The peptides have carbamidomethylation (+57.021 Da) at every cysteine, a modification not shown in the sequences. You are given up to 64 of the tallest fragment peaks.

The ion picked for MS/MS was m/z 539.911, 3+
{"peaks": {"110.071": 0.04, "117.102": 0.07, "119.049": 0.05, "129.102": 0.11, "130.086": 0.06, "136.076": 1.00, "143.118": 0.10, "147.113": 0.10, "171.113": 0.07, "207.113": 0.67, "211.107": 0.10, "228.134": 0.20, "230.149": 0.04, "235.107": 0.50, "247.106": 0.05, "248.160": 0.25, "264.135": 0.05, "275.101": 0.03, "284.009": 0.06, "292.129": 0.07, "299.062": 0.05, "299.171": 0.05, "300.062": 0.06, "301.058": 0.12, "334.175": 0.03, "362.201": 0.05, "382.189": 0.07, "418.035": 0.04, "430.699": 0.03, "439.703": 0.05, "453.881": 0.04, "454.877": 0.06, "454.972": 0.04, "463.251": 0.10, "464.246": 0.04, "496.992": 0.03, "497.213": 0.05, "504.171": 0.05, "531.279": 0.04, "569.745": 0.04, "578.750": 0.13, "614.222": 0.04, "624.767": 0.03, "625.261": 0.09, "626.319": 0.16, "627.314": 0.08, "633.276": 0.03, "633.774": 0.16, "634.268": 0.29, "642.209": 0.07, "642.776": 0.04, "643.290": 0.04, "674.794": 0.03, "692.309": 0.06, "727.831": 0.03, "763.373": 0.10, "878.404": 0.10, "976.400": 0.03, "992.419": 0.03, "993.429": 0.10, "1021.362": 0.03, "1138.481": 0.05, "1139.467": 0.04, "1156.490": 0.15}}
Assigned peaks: 110.07 is imm. H, 129.10 is y1-H2O, 130.09 is y1-NH3, 136.08 is imm. Y, 143.12 is internal AV-CO, 147.11 is y1, 171.11 is internal AV, 207.11 is a2, 228.13 is internal VQ, 230.15 is y2-H2O, 235.11 is b2, 248.16 is y2, 264.14 is internal QY-CO, 292.13 is internal QY, 299.17 is internal AVQ, 334.18 is b3, 362.20 is y3, 382.19 is y6++, 430.70 is y7-H2O++, 439.70 is y7++, 463.25 is y4, 497.21 is y8++, 569.75 is y9-H2O++, 578.75 is y9++, 626.32 is y5, 633.77 is y10-H2O++, 634.27 is y10-NH3++, 642.78 is y10++, 692.31 is y11++, 727.83 is y12++, 763.37 is y6, 878.40 is y7, 976.40 is y8-NH3, 992.42 is b8, 993.43 is y8, 1138.48 is y9-H2O, 1139.47 is y9-NH3, 1156.49 is y9
Leading candidate: YAVQYDN(deam)HYTNTK, 99%
Molecular formula: C72H100N18O25
Matched intensity: 79%
Bonds covered: 12 of 12
Source protein: tRNA-dihydrouridine(20) synthase [NAD(P)+]-like (DUS2, Q9NX74)
Position in protein: 270-282
Protein's organism: Homo sapiens
Neutral mass: 1616.711 Da

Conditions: Taxon: Homo sapiens. The protease used was trypsin. Tandem mass spectra were obtained by HCD.